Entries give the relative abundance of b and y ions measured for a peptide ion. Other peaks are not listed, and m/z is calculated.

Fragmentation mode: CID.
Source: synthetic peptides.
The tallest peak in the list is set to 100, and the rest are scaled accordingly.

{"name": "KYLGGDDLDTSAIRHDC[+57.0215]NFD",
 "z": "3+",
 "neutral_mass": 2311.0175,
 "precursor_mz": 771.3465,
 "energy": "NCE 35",
 "peakList": [[281.113, 1, "y2"], [292.166, 3, "b2"], [405.250, 4, "b3"], [462.271, 1, "b4"], [538.733, 3, "y8²⁺"], [539.756, 2, "b10²⁺"], [555.187, 6, "y4"], [574.251, 3, "y9²⁺"], [617.767, 1, "y10²⁺"], [618.791, 2, "b12²⁺"], [634.320, 4, "b6"], [668.291, 13, "y11²⁺"], [670.214, 4, "y5"], [725.804, 2, "y12²⁺"], [749.346, 7, "b7"], [753.383, 15, "b14²⁺"], [782.346, 9, "y13²⁺"], [807.273, 7, "y6"], [821.913, 12, "b15²⁺"], [839.860, 10, "y14²⁺"], [862.430, 3, "b8"], [879.426, 31, "b16²⁺"], [897.373, 3, "y15²⁺"], [925.884, 9, "y16²⁺"], [954.395, 50, "y17²⁺"], [959.442, 9, "b17²⁺"], [963.374, 9, "y7"], [977.457, 16, "b9"], [1010.937, 77, "y18²⁺"], [1016.463, 16, "b18²⁺"], [1076.458, 4, "y8"], [1078.505, 2, "b10"], [1092.469, 100, "y19²⁺"], [1147.495, 3, "y9"], [1234.527, 2, "y10"], [1236.574, 3, "b12"], [1335.575, 4, "y11"]]}

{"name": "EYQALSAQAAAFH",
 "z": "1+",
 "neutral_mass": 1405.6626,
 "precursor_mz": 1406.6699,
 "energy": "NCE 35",
 "peakList": [[421.172, 2, "b3"], [445.219, 10, "y4"], [492.209, 5, "b4"], [516.257, 24, "y5"], [605.293, 8, "b5"], [644.315, 16, "y6"], [692.325, 8, "b6"], [715.352, 34, "y7"], [763.362, 17, "b7"], [802.384, 49, "y8"], [891.421, 13, "b8"], [915.468, 26, "y9"], [962.458, 60, "b9"], [986.505, 34, "y10"], [1033.495, 61, "b10"], [1104.532, 100, "b11"], [1114.564, 10, "y11"], [1251.600, 93, "b12"], [1277.627, 24, "y12"]]}

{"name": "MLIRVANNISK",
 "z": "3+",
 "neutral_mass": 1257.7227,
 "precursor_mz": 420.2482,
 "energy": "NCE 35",
 "peakList": [[245.132, 8, "b2"], [342.715, 1, "b6²⁺"], [451.264, 3, "y8²⁺"], [507.806, 100, "y9²⁺"], [556.816, 1, "b10²⁺"], [564.348, 67, "y10²⁺"], [575.315, 2, "y5"]]}